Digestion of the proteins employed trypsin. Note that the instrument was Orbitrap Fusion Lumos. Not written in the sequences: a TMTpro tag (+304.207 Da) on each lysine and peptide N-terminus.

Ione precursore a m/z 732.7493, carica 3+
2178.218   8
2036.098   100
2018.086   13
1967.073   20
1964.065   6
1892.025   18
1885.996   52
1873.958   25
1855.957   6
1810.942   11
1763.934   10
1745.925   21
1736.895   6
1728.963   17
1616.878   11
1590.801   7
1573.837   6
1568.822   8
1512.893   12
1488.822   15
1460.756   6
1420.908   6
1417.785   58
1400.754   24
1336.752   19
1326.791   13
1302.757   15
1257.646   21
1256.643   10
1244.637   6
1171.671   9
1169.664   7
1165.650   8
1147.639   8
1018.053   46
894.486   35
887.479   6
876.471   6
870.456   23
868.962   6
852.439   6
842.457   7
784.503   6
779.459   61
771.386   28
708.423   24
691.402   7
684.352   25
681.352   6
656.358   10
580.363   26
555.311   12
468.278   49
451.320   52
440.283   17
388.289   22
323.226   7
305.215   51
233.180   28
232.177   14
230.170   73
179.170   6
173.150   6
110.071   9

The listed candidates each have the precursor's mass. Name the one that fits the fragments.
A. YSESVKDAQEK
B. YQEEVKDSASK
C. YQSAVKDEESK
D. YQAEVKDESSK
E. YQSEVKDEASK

A, namely YSESVKDAQEK. Counting the matched b and y ions gives 18 for A, 4 for B, 4 for C, 4 for D and 4 for E.

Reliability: 0.99
Peak assignments: 779.459 is y4; 1417.785 is b7; 451.320 is y1; 305.215 is whole tag; 468.278 is b1; 894.486 is y5; 771.386 is b4; 580.363 is y2; 684.352 is b3; 1400.754 is b7-NH3; 708.423 is y3; 870.456 is b5; 1745.925 is b10; 1728.963 is y10; 440.283 is a1; 1302.757 is b6; 1488.822 is b8; 1326.791 is y6; 555.311 is b2; 1512.893 is y8; 1616.878 is b9; 656.358 is a3; 691.402 is y3-NH3; 842.457 is a5; 852.439 is b5-H2O; 876.471 is y5-H2O